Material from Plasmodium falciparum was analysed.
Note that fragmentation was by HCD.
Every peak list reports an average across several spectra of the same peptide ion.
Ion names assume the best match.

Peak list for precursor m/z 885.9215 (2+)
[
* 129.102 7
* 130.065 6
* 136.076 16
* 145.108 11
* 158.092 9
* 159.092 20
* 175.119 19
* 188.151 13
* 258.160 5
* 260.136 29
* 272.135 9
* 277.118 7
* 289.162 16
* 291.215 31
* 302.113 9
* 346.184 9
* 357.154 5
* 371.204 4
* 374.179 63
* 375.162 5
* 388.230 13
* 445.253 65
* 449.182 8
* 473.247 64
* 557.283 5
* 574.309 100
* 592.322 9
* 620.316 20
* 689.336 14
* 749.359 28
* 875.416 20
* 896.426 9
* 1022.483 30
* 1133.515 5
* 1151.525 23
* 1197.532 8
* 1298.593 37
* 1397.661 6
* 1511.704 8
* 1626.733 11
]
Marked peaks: 175.119 is y1 +R, 289.162 is y3 +GG, 388.230 is y4 +V, 574.309 is y5 +W, 689.336 is y6 +D, 875.416 is y7 +W, 1022.483 is y8 +F, 1151.525 is y9 +E, 1298.593 is y10 +F, 1397.661 is y11 +V, 1511.704 is y12 +N, 260.136 is b1 +[iTRAQ4plex]-D, 374.179 is b2 +N, 473.247 is b3 +V, 620.316 is b4 +F, 749.359 is b5 +E, 896.426 is b6 +F, 1197.532 is b8 +WD, 158.092 is y1-NH3, 272.135 is y3-NH3, 371.204 is y4-NH3, 557.283 is y5-NH3, 1133.515 is y9-H2O, 357.154 is b2-NH3, 346.184 is a2, 445.253 is a3, 592.322 is a4, 277.118 is int(FE), 302.113 is int(WD), 449.182 is int(FWD), 159.092 is W immonium, 145.108 is tag ion
Possible peptides:
1) [iTRAQ4plex]-DNVFEFWDWVGGR [99%]
Modified residues: an iTRAQ 4-plex tag on the N-terminus
Elemental formula: C81[13C]3H111N20[15N]O22
Monoisotopic mass: 1769.8284 Da
Backbone bonds with an ion: 11 of 12